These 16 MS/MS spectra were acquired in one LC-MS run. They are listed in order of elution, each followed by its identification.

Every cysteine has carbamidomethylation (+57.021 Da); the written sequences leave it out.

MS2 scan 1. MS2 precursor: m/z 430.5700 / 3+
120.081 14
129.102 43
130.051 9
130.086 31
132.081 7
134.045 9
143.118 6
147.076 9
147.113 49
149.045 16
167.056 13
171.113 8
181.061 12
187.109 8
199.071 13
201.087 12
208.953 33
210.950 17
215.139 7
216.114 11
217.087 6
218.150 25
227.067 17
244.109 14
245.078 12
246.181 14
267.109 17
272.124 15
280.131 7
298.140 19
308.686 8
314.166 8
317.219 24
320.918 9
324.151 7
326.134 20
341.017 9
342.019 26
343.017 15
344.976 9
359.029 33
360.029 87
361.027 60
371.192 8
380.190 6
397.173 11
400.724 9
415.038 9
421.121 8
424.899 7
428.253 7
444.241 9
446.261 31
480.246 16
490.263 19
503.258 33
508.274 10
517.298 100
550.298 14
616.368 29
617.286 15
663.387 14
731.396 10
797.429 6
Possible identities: {"HEIIGLHSAGQK": "almost certain, 99%"}
Modifications: none
Chemical formula: C56H92N18O17
Monoisotopic mass: 1288.6888 Da
Backbone bonds with an ion: 9 of 11
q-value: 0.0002
Residues whose order the peaks leave open: H1-E2, A9-G10
Ions assigned:
120.081 14 ?
129.102 43 y1-H2O+
130.051 9 ?
130.086 31 y1-NH3+
132.081 7 ?
134.045 9 ?
143.118 6 ?
147.076 9 ?
147.113 49 y1+
149.045 16 ?
167.056 13 ?
171.113 8 ?
181.061 12 ?
187.109 8 ?
199.071 13 ?
201.087 12 ?
208.953 33 ?
210.950 17 ?
215.139 7 ?
216.114 11 ?
217.087 6 ?
218.150 25 ?
227.067 17 ?
244.109 14 ?
245.078 12 ?
246.181 14 ?
267.109 17 b2+
272.124 15 ?
280.131 7 ?
298.140 19 ?
308.686 8 ?
314.166 8 y6++
317.219 24 ?
320.918 9 ?
324.151 7 ?
326.134 20 ?
341.017 9 ?
342.019 26 ?
343.017 15 ?
344.976 9 ?
359.029 33 ?
360.029 87 ?
361.027 60 ?
371.192 8 ?
380.190 6 b3+
397.173 11 ?
400.724 9 b7++
415.038 9 ?
421.121 8 ?
424.899 7 precursor-NH3+++
428.253 7 ?
444.241 9 b8++
446.261 31 ?
480.246 16 ?
490.263 19 y5+
503.258 33 ?
508.274 10 b10++
517.298 100 ?
550.298 14 b5+
616.368 29 ?
617.286 15 ?
663.387 14 b6+
731.396 10 ?
797.429 6 y8+
Likely co-fragmented peptide: EDVAEAVK (2+), giving 245.078 b2+ | 246.181 y2+ | 317.219 y3+ | 446.261 y4+ | 517.298 y5+ | 616.368 y6+ | 731.396 y7+

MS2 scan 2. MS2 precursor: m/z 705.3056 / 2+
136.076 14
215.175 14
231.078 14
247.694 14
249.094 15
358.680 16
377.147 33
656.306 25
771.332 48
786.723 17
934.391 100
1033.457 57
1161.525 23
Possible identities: {"M(+15.99)TQVYDSSYSGR": "highly likely, 90%"}
Modifications: oxidation on M1
Chemical formula: C58H88N16O23S
Monoisotopic mass: 1408.5929 Da
Backbone bonds with an ion: 5 of 11
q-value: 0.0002
Residues whose order the peaks leave open: M1-T2, S7-R12
Ions assigned:
136.076 14 imm(Y)
215.175 14 ?
231.078 14 b2-H2O+
247.694 14 ?
249.094 15 b2+
358.680 16 ?
377.147 33 b3+
656.306 25 y6+
771.332 48 y7+
786.723 17 ?
934.391 100 y8+
1033.457 57 y9+
1161.525 23 y10+

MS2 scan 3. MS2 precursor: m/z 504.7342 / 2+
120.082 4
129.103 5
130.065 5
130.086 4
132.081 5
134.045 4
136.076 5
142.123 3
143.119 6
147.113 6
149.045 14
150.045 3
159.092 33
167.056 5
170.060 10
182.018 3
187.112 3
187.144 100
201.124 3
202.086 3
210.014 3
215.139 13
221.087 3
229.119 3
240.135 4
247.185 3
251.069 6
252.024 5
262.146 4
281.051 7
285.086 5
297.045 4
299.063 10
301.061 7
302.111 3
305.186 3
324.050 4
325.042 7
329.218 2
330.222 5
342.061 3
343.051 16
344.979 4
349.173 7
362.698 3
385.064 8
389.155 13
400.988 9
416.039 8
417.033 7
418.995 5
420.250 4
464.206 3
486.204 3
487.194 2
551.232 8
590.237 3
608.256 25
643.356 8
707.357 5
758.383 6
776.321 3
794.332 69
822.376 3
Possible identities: {"TIWGSDSDK": "almost certain, 99%"}
Modifications: none
Chemical formula: C43H65N11O17
Monoisotopic mass: 1007.4560 Da
Backbone bonds with an ion: 6 of 8
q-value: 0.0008
Residues whose order the peaks leave open: T1-I2, S7-D8
Ions assigned:
120.082 4 ?
129.103 5 y1-H2O+
130.065 5 ?
130.086 4 y1-NH3+
132.081 5 ?
134.045 4 ?
136.076 5 ?
142.123 3 ?
143.119 6 ?
147.113 6 y1+
149.045 14 ?
150.045 3 ?
159.092 33 imm(W)
167.056 5 ?
170.060 10 ?
182.018 3 ?
187.112 3 ?
187.144 100 a2+
201.124 3 ?
202.086 3 ?
210.014 3 ?
215.139 13 b2+
221.087 3 ?
229.119 3 ?
240.135 4 ?
247.185 3 ?
251.069 6 ?
252.024 5 ?
262.146 4 ?
281.051 7 ?
285.086 5 ?
297.045 4 ?
299.063 10 ?
301.061 7 ?
302.111 3 ?
305.186 3 ?
324.050 4 ?
325.042 7 ?
329.218 2 ?
330.222 5 ?
342.061 3 ?
343.051 16 ?
344.979 4 ?
349.173 7 y3+
362.698 3 ?
385.064 8 ?
389.155 13 y7-NH3++
400.988 9 ?
416.039 8 ?
417.033 7 ?
418.995 5 ?
420.250 4 ?
464.206 3 y4+
486.204 3 ?
487.194 2 ?
551.232 8 y5+
590.237 3 y6-H2O+
608.256 25 y6+
643.356 8 ?
707.357 5 ?
758.383 6 ?
776.321 3 y7-H2O+
794.332 69 y7+
822.376 3 ?

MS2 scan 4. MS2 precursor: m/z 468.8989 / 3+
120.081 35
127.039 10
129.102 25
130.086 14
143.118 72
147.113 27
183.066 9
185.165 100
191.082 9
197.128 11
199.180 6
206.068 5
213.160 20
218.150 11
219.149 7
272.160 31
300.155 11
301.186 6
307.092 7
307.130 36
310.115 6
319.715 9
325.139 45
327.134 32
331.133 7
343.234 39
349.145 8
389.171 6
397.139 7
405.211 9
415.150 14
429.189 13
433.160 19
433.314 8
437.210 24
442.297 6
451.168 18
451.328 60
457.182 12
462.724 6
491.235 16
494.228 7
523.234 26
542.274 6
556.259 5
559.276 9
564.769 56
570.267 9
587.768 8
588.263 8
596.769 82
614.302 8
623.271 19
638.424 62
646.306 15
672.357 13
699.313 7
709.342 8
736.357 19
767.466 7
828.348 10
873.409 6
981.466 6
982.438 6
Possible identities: {"LVFGDHIEEM(+15.99)AK": "almost certain, 99%"}
Modifications: oxidation on M10
Chemical formula: C62H97N15O20S
Monoisotopic mass: 1403.6755 Da
Backbone bonds with an ion: 9 of 11
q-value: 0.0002
Residues whose order the peaks leave open: G4-D5, E9-M10
Ions assigned:
120.081 35 imm(F)
127.039 10 ?
129.102 25 y1-H2O+
130.086 14 y1-NH3+
143.118 72 ?
147.113 27 y1+
183.066 9 ?
185.165 100 a2+
191.082 9 ?
197.128 11 ?
199.180 6 ?
206.068 5 ?
213.160 20 b2+
218.150 11 y2+
219.149 7 ?
272.160 31 ?
300.155 11 ?
301.186 6 y3-CH4SO+
307.092 7 ?
307.130 36 ?
310.115 6 internal-GDH
319.715 9 ?
325.139 45 ?
327.134 32 ?
331.133 7 ?
343.234 39 ?
349.145 8 ?
389.171 6 ?
397.139 7 ?
405.211 9 y7-CH4SO++
415.150 14 ?
429.189 13 ?
433.160 19 ?
433.314 8 ?
437.210 24 y7++
442.297 6 ?
451.168 18 ?
451.328 60 ?
457.182 12 internal-FGDH
462.724 6 ?
491.235 16 y9-CH4SO++
494.228 7 y4+
523.234 26 y9++
542.274 6 ?
556.259 5 ?
559.276 9 y5-CH4SO+
564.769 56 y10-CH4SO++
570.267 9 ?
587.768 8 y10-H2O++
588.263 8 ?
596.769 82 y10++
614.302 8 y11-CH4SO++
623.271 19 y5+
638.424 62 ?
646.306 15 y11++
672.357 13 y6-CH4SO+
699.313 7 ?
709.342 8 ?
736.357 19 y6+
767.466 7 ?
828.348 10 ?
873.409 6 y7+
981.466 6 y9-CH4SO+
982.438 6 ?

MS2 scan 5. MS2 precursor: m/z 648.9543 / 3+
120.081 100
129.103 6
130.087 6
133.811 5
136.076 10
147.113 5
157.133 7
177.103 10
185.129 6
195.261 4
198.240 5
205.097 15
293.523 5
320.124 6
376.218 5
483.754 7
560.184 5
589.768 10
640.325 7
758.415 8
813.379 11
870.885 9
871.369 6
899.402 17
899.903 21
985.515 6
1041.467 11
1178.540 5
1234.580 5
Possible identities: {"FGDGQYVHGCDGLYSAAK": "highly likely, 90%"}
Modifications: only the fixed ones
Chemical formula: C85H121N23O28S
Monoisotopic mass: 1943.8472 Da
Backbone bonds with an ion: 7 of 17
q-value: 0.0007
Residues whose order the peaks leave open: G4-V7, G9-Y14, S15-A17
Ions assigned:
120.081 100 imm(F)
129.103 6 y1-H2O+
130.087 6 y1-NH3+
133.811 5 ?
136.076 10 imm(Y)
147.113 5 y1+
157.133 7 ?
177.103 10 a2+
185.129 6 ?
195.261 4 ?
198.240 5 ?
205.097 15 b2+
293.523 5 ?
320.124 6 b3+
376.218 5 y4+
483.754 7 ?
560.184 5 ?
589.768 10 y11++
640.325 7 ?
758.415 8 ?
813.379 11 y15++
870.885 9 y16++
871.369 6 ?
899.402 17 y17++
899.903 21 y17++ isotope
985.515 6 ?
1041.467 11 y10+
1178.540 5 y11+
1234.580 5 ?

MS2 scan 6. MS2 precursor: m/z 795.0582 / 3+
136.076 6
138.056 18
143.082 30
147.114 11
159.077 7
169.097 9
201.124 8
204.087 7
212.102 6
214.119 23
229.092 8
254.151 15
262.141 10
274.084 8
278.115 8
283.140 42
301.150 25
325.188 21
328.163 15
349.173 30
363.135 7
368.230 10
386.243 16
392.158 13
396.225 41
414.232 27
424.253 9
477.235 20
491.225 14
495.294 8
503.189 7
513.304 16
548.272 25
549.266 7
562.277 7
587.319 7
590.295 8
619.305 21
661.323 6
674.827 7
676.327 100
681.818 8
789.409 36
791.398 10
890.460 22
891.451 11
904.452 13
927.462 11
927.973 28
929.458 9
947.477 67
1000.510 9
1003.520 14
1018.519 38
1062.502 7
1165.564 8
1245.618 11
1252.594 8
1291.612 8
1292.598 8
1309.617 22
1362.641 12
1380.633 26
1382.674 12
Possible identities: {"AAASIVYNNVAGSM(+15.99)AGTLGAAQSDK": "almost certain, 99%"}
Modifications: oxidation on M14
Chemical formula: C99H163N29O37S
Monoisotopic mass: 2382.1485 Da
Backbone bonds with an ion: 21 of 24
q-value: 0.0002
Residues whose order the peaks leave open: Y7-N9
Ions assigned:
136.076 6 imm(Y)
138.056 18 ?
143.082 30 b2+
147.114 11 y1+
159.077 7 internal-AS
169.097 9 ?
201.124 8 internal-SI
204.087 7 ?
212.102 6 ?
214.119 23 b3+
229.092 8 internal-NN
254.151 15 ?
262.141 10 y2+
274.084 8 ?
278.115 8 internal-YN
283.140 42 b4-H2O+
301.150 25 b4+
325.188 21 ?
328.163 15 internal-NNV
349.173 30 y3+
363.135 7 internal-AGSM(+15.99)
368.230 10 ?
386.243 16 a5+
392.158 13 internal-YNN
396.225 41 b5-H2O+
414.232 27 b5+
424.253 9 ?
477.235 20 y4+
491.225 14 internal-VYNN
495.294 8 b6-H2O+
503.189 7 ?
513.304 16 b6+
548.272 25 y5+
549.266 7 ?
562.277 7 ?
587.319 7 ?
590.295 8 ?
619.305 21 y6+
661.323 6 ?
674.827 7 ?
676.327 100 y7+
681.818 8 y15-H2O++
789.409 36 y8+
791.398 10 ?
890.460 22 y9+
891.451 11 ?
904.452 13 b9+
927.462 11 ?
927.973 28 ?
929.458 9 y10-H2O+
947.477 67 y10+
1000.510 9 y11-H2O+
1003.520 14 b10+
1018.519 38 y11+
1062.502 7 ?
1165.564 8 y12+
1245.618 11 y14-CH4SO+
1252.594 8 y13+
1291.612 8 y14-H2O+
1292.598 8 y14-NH3+
1309.617 22 y14+
1362.641 12 y15-H2O+
1380.633 26 y15+
1382.674 12 ?

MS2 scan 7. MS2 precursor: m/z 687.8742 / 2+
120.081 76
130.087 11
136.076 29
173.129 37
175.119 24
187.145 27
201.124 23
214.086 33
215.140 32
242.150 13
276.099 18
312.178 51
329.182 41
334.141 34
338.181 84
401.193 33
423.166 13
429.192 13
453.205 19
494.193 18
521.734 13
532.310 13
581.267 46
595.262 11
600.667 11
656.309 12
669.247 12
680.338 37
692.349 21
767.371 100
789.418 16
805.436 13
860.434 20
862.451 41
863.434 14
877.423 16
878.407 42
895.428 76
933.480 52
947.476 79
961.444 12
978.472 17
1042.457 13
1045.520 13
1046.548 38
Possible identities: {"SIQLAGLCATAAAK": "almost certain, 99%"}
Modifications: only the fixed ones
Chemical formula: C58H103N17O19S
Monoisotopic mass: 1373.7337 Da
Backbone bonds with an ion: 7 of 13
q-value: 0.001
Residues whose order the peaks leave open: S1-I2, A9-K14
Ions assigned:
120.081 76 ?
130.087 11 y1-NH3+
136.076 29 ?
173.129 37 a2+
175.119 24 ?
187.145 27 ?
201.124 23 b2+
214.086 33 ?
215.140 32 ?
242.150 13 internal-LAG
276.099 18 ?
312.178 51 ?
329.182 41 b3+
334.141 34 ?
338.181 84 ?
401.193 33 ?
423.166 13 ?
429.192 13 ?
453.205 19 ?
494.193 18 ?
521.734 13 ?
532.310 13 y6+
581.267 46 ?
595.262 11 ?
600.667 11 ?
656.309 12 ?
669.247 12 ?
680.338 37 ?
692.349 21 y7+
767.371 100 ?
789.418 16 ?
805.436 13 y8+
860.434 20 ?
862.451 41 y9+
863.434 14 ?
877.423 16 ?
878.407 42 ?
895.428 76 ?
933.480 52 y10+
947.476 79 ?
961.444 12 ?
978.472 17 ?
1042.457 13 ?
1045.520 13 ?
1046.548 38 y11+

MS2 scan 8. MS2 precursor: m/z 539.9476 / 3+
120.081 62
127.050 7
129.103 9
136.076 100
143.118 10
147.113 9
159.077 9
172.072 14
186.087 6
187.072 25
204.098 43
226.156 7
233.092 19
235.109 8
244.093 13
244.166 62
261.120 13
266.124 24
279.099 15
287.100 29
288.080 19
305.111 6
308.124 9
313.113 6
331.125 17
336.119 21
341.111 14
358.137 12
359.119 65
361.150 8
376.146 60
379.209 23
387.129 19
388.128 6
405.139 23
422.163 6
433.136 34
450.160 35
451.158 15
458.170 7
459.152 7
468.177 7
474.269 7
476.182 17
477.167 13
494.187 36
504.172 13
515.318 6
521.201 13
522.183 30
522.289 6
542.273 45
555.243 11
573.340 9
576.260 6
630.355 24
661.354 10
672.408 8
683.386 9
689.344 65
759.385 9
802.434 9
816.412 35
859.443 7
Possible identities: {"HQIYFLGEDATVPK": "almost certain, 99%"}
Modifications: none
Chemical formula: C75H112N18O22
Monoisotopic mass: 1616.8199 Da
Backbone bonds with an ion: 10 of 13
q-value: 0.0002
Residues whose order the peaks leave open: H1-Q2, A10-V12
Ions assigned:
120.081 62 imm(F)
127.050 7 ?
129.103 9 y1-H2O+
136.076 100 imm(Y)
143.118 10 ?
147.113 9 y1+
159.077 9 ?
172.072 14 ?
186.087 6 ?
187.072 25 ?
204.098 43 ?
226.156 7 y2-H2O+
233.092 19 ?
235.109 8 ?
244.093 13 ?
244.166 62 y2+
261.120 13 ?
266.124 24 b2+
279.099 15 ?
287.100 29 ?
288.080 19 ?
305.111 6 ?
308.124 9 ?
313.113 6 ?
331.125 17 ?
336.119 21 ?
341.111 14 ?
358.137 12 ?
359.119 65 ?
361.150 8 ?
376.146 60 ?
379.209 23 b3+
387.129 19 ?
388.128 6 ?
405.139 23 ?
422.163 6 ?
433.136 34 ?
450.160 35 ?
451.158 15 ?
458.170 7 ?
459.152 7 ?
468.177 7 ?
474.269 7 ?
476.182 17 ?
477.167 13 ?
494.187 36 ?
504.172 13 ?
515.318 6 y5+
521.201 13 ?
522.183 30 ?
522.289 6 ?
542.273 45 b4+
555.243 11 ?
573.340 9 ?
576.260 6 ?
630.355 24 y6+
661.354 10 ?
672.408 8 ?
683.386 9 ?
689.344 65 b5+
759.385 9 y7+
802.434 9 b6+
816.412 35 y8+
859.443 7 b7+

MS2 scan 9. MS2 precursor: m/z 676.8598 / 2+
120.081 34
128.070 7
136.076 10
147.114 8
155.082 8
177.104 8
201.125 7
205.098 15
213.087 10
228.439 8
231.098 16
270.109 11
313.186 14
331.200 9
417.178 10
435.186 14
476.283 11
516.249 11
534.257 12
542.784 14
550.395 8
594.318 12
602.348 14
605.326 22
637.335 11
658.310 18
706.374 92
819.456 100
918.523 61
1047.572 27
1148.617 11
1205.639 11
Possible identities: {"FGTEVITETISR": "highly likely, 90%"}
Modifications: none
Chemical formula: C59H97N15O21
Monoisotopic mass: 1351.6983 Da
Backbone bonds with an ion: 8 of 11
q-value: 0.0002
Residues whose order the peaks leave open: T9-R12
Ions assigned:
120.081 34 imm(F)
128.070 7 ?
136.076 10 ?
147.114 8 ?
155.082 8 ?
177.104 8 a2+
201.125 7 internal-IS
205.098 15 b2+
213.087 10 internal-TE-H2O
228.439 8 ?
231.098 16 internal-TE
270.109 11 ?
313.186 14 ?
331.200 9 ?
417.178 10 b4-H2O+
435.186 14 b4+
476.283 11 y4+
516.249 11 b5-H2O+
534.257 12 b5+
542.784 14 ?
550.395 8 ?
594.318 12 y11-H2O++
602.348 14 ?
605.326 22 y5+
637.335 11 ?
658.310 18 ?
706.374 92 y6+
819.456 100 y7+
918.523 61 y8+
1047.572 27 y9+
1148.617 11 y10+
1205.639 11 y11+

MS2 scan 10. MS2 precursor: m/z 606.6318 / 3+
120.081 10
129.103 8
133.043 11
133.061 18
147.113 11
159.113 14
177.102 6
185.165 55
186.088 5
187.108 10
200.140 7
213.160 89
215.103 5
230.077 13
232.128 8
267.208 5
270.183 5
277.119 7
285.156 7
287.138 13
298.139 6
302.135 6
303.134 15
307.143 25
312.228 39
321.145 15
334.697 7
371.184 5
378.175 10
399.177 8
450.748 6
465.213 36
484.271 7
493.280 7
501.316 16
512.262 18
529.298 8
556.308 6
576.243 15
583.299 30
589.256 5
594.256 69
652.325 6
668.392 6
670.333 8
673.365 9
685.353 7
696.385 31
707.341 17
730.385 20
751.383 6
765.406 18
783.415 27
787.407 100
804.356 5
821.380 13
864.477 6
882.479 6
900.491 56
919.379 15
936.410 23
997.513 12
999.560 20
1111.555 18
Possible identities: {"GFGHIAISVDNIESACK": "almost certain, 99%"}
Modifications: only the fixed ones
Chemical formula: C78H124N22O26S
Monoisotopic mass: 1816.8778 Da
Backbone bonds with an ion: 12 of 16
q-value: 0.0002
Residues whose order the peaks leave open: G1-H4, S14-A15
Ions assigned:
120.081 10 imm(F)
129.103 8 y1-H2O+
133.043 11 imm(C(cam))
133.061 18 ?
147.113 11 y1+
159.113 14 ?
177.102 6 a2+
185.165 55 ?
186.088 5 ?
187.108 10 ?
200.140 7 ?
213.160 89 ?
215.103 5 ?
230.077 13 ?
232.128 8 ?
267.208 5 ?
270.183 5 ?
277.119 7 ?
285.156 7 ?
287.138 13 ?
298.139 6 ?
302.135 6 internal-SVD
303.134 15 ?
307.143 25 y2+
312.228 39 ?
321.145 15 ?
334.697 7 ?
371.184 5 a4+
378.175 10 ?
399.177 8 b4+
450.748 6 ?
465.213 36 y4+
484.271 7 ?
493.280 7 ?
501.316 16 ?
512.262 18 b5+
529.298 8 ?
556.308 6 ?
576.243 15 y5-H2O+
583.299 30 b6+
589.256 5 ?
594.256 69 y5+
652.325 6 ?
668.392 6 a7+
670.333 8 ?
673.365 9 ?
685.353 7 ?
696.385 31 b7+
707.341 17 y6+
730.385 20 ?
751.383 6 ?
765.406 18 b8-H2O+
783.415 27 b8+
787.407 100 ?
804.356 5 y7-NH3+
821.380 13 y7+
864.477 6 b9-H2O+
882.479 6 b9+
900.491 56 ?
919.379 15 y8-NH3+
936.410 23 y8+
997.513 12 b10+
999.560 20 ?
1111.555 18 b11+

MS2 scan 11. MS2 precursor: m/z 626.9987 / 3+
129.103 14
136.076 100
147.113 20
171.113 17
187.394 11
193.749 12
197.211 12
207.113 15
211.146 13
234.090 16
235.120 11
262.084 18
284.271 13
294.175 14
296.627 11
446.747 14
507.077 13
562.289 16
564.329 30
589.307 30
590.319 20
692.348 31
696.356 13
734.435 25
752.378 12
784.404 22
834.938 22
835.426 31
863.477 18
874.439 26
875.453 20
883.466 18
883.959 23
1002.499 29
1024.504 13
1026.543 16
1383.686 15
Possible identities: {"IPTLAPHFGAPSQGPFNK": "highly likely, 90%"}
Modifications: none
Chemical formula: C88H131N23O23
Monoisotopic mass: 1877.9788 Da
Backbone bonds with an ion: 8 of 17
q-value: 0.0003
Residues whose order the peaks leave open: L4-A5, P6-F8, G9-A10, P11-Q13, G14-N17
Ions assigned:
129.103 14 y1-H2O+
136.076 100 ?
147.113 20 y1+
171.113 17 ?
187.394 11 ?
193.749 12 ?
197.211 12 ?
207.113 15 ?
211.146 13 b2+
234.090 16 ?
235.120 11 ?
262.084 18 ?
284.271 13 ?
294.175 14 ?
296.627 11 ?
446.747 14 ?
507.077 13 ?
562.289 16 y5+
564.329 30 ?
589.307 30 y17+++
590.319 20 ?
692.348 31 y13++
696.356 13 ?
734.435 25 ?
752.378 12 ?
784.404 22 y15++
834.938 22 y16++
835.426 31 ?
863.477 18 ?
874.439 26 y8+
875.453 20 ?
883.466 18 y17++
883.959 23 ?
1002.499 29 y10+
1024.504 13 ?
1026.543 16 ?
1383.686 15 y13+
Likely co-fragmented peptide: CTIAYNEYEAVFNRK (3+), giving 262.084 b2+ | 564.329 y4+ | 734.435 y6+ | 863.477 y7+ | 1026.543 y8+

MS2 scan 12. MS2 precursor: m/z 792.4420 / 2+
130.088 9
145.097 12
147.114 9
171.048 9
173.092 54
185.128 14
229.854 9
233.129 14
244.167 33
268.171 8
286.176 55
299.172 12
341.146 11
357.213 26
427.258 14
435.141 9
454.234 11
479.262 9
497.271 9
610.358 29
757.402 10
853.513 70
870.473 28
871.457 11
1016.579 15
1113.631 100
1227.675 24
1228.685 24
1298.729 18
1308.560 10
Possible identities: {"TALANPYPATINIPK": "almost certain, 99%"}
Modifications: none
Chemical formula: C73H118N18O21
Monoisotopic mass: 1582.8719 Da
Backbone bonds with an ion: 8 of 14
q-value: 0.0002
Residues whose order the peaks leave open: T1-A2, P8-I13
Ions assigned:
130.088 9 y1-NH3+
145.097 12 a2+
147.114 9 y1+
171.048 9 ?
173.092 54 b2+
185.128 14 internal-AL
229.854 9 ?
233.129 14 ?
244.167 33 y2+
268.171 8 ?
286.176 55 b3+
299.172 12 internal-LAN
341.146 11 ?
357.213 26 b4+
427.258 14 y8++
435.141 9 ?
454.234 11 b5-NH3+
479.262 9 ?
497.271 9 internal-PATIN
610.358 29 internal-PATINI
757.402 10 ?
853.513 70 y8+
870.473 28 ?
871.457 11 ?
1016.579 15 y9+
1113.631 100 y10+
1227.675 24 y11+
1228.685 24 y11+ isotope
1298.729 18 ?
1308.560 10 ?

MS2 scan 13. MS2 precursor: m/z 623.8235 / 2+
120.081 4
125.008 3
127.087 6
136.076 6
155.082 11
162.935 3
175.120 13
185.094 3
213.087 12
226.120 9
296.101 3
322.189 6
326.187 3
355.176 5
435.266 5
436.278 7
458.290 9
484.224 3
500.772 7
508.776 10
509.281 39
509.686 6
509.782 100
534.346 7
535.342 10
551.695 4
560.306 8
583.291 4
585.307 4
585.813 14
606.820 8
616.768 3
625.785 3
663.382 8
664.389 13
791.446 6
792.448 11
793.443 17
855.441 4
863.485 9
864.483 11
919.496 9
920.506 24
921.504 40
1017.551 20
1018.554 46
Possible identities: {"(+42.01)-STPGAQEVLFR": "highly likely, 90%"}
Modifications: acetylation on the N-terminus
Chemical formula: C55H87N15O18
Monoisotopic mass: 1245.6354 Da
Backbone bonds with an ion: 8 of 10
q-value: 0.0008
Residues whose order the peaks leave open: S1-T2, G4-A5
Ions assigned:
120.081 4 imm(F)
125.008 3 ?
127.087 6 ?
136.076 6 ?
155.082 11 ?
162.935 3 ?
175.120 13 y1+
185.094 3 ?
213.087 12 b2-H2O+
226.120 9 ?
296.101 3 ?
322.189 6 y2+
326.187 3 ?
355.176 5 ?
435.266 5 y3+
436.278 7 ?
458.290 9 ?
484.224 3 ?
500.772 7 ?
508.776 10 y9++
509.281 39 ?
509.686 6 ?
509.782 100 ?
534.346 7 y4+
535.342 10 ?
551.695 4 ?
560.306 8 ?
583.291 4 ?
585.307 4 ?
585.813 14 ?
606.820 8 ?
616.768 3 ?
625.785 3 ?
663.382 8 y5+
664.389 13 ?
791.446 6 y6+
792.448 11 ?
793.443 17 ?
855.441 4 ?
863.485 9 ?
864.483 11 ?
919.496 9 y8+
920.506 24 ?
921.504 40 ?
1017.551 20 ?
1018.554 46 ?

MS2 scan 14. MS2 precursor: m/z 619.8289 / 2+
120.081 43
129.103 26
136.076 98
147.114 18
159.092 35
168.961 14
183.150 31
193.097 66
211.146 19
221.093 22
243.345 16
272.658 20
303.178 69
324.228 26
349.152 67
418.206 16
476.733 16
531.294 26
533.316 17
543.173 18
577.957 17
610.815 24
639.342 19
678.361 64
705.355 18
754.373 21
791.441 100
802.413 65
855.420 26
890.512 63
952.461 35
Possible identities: {"GYQVLFLDQR": "almost certain, 99%"}
Modifications: none
Chemical formula: C57H87N15O16
Monoisotopic mass: 1237.6455 Da
Backbone bonds with an ion: 7 of 9
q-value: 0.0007
Residues whose order the peaks leave open: G1-Y2, Q9-R10
Ions assigned:
120.081 43 imm(F)
129.103 26 ?
136.076 98 imm(Y)
147.114 18 ?
159.092 35 ?
168.961 14 ?
183.150 31 ?
193.097 66 a2+
211.146 19 ?
221.093 22 b2+
243.345 16 ?
272.658 20 ?
303.178 69 y2+
324.228 26 ?
349.152 67 b3+
418.206 16 y3+
476.733 16 ?
531.294 26 y4+
533.316 17 ?
543.173 18 ?
577.957 17 ?
610.815 24 ?
639.342 19 ?
678.361 64 y5+
705.355 18 ?
754.373 21 ?
791.441 100 y6+
802.413 65 ?
855.420 26 ?
890.512 63 y7+
952.461 35 ?

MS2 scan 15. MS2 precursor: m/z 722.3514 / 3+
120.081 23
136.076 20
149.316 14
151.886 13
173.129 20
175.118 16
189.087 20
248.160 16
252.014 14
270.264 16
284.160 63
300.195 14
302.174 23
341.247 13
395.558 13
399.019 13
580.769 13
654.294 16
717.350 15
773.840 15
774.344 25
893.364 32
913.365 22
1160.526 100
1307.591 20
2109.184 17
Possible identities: {"TSLVSLQEFPGIHDDYDTK": "highly likely, 90%"}
Modifications: none
Chemical formula: C96H145N23O34
Monoisotopic mass: 2164.0324 Da
Backbone bonds with an ion: 6 of 18
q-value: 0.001
Residues whose order the peaks leave open: T1-S2, V4-E8, P10-I12, H13-D17, T18-K19
Ions assigned:
120.081 23 imm(F)
136.076 20 imm(Y)
149.316 14 ?
151.886 13 ?
173.129 20 ?
175.118 16 ?
189.087 20 b2+
248.160 16 y2+
252.014 14 ?
270.264 16 ?
284.160 63 b3-H2O+
300.195 14 ?
302.174 23 b3+
341.247 13 ?
395.558 13 ?
399.019 13 ?
580.769 13 y10++
654.294 16 y11++
717.350 15 ?
773.840 15 y13-H2O++
774.344 25 y13-NH3++
893.364 32 y7+
913.365 22 ?
1160.526 100 y10+
1307.591 20 y11+
2109.184 17 ?

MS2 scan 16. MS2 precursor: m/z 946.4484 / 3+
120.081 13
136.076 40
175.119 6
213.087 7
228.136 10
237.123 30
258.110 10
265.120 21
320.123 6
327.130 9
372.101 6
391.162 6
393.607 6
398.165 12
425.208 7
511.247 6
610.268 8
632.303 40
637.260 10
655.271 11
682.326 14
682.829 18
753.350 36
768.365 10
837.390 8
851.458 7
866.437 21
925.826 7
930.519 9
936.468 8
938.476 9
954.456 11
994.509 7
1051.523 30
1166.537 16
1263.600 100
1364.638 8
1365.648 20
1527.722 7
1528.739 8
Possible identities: {"TYADGFISVVQEYTPDGGALAEQYSR": "almost certain, 99%"}
Modifications: none
Chemical formula: C126H185N31O44
Monoisotopic mass: 2836.3192 Da
Backbone bonds with an ion: 15 of 25
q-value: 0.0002
Residues whose order the peaks leave open: T1-Y2, A3-F6, S8-V9, V10-E12, G18-A19, E22-Q23, Y24-S25
Ions assigned:
120.081 13 imm(F)
136.076 40 imm(Y)
175.119 6 y1+
213.087 7 internal-PD
228.136 10 internal-VQ
237.123 30 a2+
258.110 10 internal-QE
265.120 21 b2+
320.123 6 internal-DGF
327.130 9 internal-PDGG
372.101 6 ?
391.162 6 internal-ADGF
393.607 6 ?
398.165 12 internal-PDGGA
425.208 7 y3+
511.247 6 ?
610.268 8 ?
632.303 40 y12++
637.260 10 b6-H2O+
655.271 11 b6+
682.326 14 y5+
682.829 18 y13++
753.350 36 y6+
768.365 10 b7+
837.390 8 b8-H2O+
851.458 7 ?
866.437 21 y7+
925.826 7 ?
930.519 9 ?
936.468 8 ?
938.476 9 ?
954.456 11 b9+
994.509 7 y9+
1051.523 30 y10+
1166.537 16 y11+
1263.600 100 y12+
1364.638 8 y13+
1365.648 20 ?
1527.722 7 y14+
1528.739 8 ?

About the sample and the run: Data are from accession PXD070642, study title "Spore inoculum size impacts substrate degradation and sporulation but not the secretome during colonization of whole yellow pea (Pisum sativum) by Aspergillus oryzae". The study's record names Lathyrus oleraceus and Aspergillus oryzae RIB40. Aqueous extracts of colonized peas; SDC lysis, TCEP/CAA reduction-alkylation, Lys-C/trypsin digestion, C18 cleanup; nanoLC C18 85 min gradient, Orbitrap Exploris 480 DDA HCD, technical triplicates. Sample details: material: aqueous extract of colonized pea; time: 7 days; medium: whole yellow pea (solid-state fermentation). Proteins were digested with trypsin. Spectra were acquired on Orbitrap Exploris 480.